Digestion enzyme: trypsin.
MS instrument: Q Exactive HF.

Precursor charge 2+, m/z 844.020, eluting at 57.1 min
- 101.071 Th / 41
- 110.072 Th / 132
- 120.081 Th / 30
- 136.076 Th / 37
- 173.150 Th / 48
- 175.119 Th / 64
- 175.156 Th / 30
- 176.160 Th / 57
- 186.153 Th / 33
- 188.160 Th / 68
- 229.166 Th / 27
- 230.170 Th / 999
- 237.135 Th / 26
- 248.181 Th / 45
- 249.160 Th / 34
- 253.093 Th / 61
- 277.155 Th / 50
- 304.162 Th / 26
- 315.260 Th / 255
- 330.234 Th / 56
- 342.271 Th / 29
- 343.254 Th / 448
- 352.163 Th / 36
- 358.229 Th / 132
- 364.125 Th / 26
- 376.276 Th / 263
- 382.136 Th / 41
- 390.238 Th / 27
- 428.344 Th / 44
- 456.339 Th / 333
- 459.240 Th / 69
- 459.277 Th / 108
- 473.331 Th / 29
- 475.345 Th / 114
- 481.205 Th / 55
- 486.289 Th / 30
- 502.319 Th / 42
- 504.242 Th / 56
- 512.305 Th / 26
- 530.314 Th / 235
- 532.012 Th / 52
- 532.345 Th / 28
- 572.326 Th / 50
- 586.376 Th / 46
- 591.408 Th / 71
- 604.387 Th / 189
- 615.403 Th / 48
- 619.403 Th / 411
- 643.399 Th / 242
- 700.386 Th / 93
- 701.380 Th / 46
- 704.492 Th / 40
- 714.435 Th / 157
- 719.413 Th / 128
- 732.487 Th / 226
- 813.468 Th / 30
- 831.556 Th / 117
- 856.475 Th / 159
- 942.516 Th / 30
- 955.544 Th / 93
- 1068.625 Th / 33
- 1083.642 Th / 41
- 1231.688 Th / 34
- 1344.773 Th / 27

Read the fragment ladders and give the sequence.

Precursor neutral mass is 1686.025 Da (m/z 844.020, charge state 2+).

From a start of water plus a proton (19.018), the y ions read from the C-terminal end:
y1 376.276: +357.258 = K(+229.16)
y2 475.345: +99.069 = V
y3 604.387: +129.042 = E
y4 719.413: +115.026 = D
y5 856.475: +137.062 = H
y6 955.544: +99.069 = V
y7 1068.625: +113.081 = L/I
y8 1231.688: +163.063 = Y
y9 1344.773: +113.085 = L/I
Subtract the last y ion from the whole peptide (MH+): 342.26 = L/I with the terminal +229.16

b-ion ladder, read starting at the N-terminus, from a single proton (1.007):
b1 343.254: +342.247 = L/I with the terminal +229.16
b2 456.339: +113.085 = L/I
b3 619.403: +163.064 = Y
b4 732.487: +113.084 = L/I
b5 831.556: +99.069 = V
b7 1083.642: +252.086 = a mass that would fit D + H
Delta mass, final b ion to full peptide (MH+ minus water): 585.38 = a gap that this step does not resolve

The match is the peptide (tmt)-IIYIVHDEVK(tmt). Its calculated mass is 1686.012 Da. The masses do not tell L from I, so that choice is not read from the ladders.

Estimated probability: 0.99
Assignments: 110.072 = immonium H | 136.076 = immonium Y | 230.170 = tag ion | 237.135 = VH internal | 249.160 = IY-CO internal | 253.093 = HD internal | 277.155 = IY internal | 315.260 = a1 | 343.254 = b1 | 352.163 = VHD internal | 364.125 = HDE-H2O internal | 376.276 = y1 | 382.136 = HDE internal | 390.238 = IYI internal | 428.344 = a2 | 456.339 = b2 | 475.345 = y2 | 481.205 = VHDE internal | 586.376 = y3-H2O | 591.408 = a3 | 604.387 = y3 | 619.403 = b3 | 704.492 = a4 | 719.413 = y4 | 732.487 = b4 | 831.556 = b5 | 856.475 = y5 | 955.544 = y6 | 1068.625 = y7 | 1083.642 = b7 | 1231.688 = y8 | 1344.773 = y9
Likely interfering peptide: (tmt)-NDLQLQVQAEQDNLADAEER (3+), giving 175.119 = y1 | 304.162 = y2 | 459.240 = b2 | 504.242 = y4 | 572.326 = b3 | 700.386 = b4 | 813.468 = b5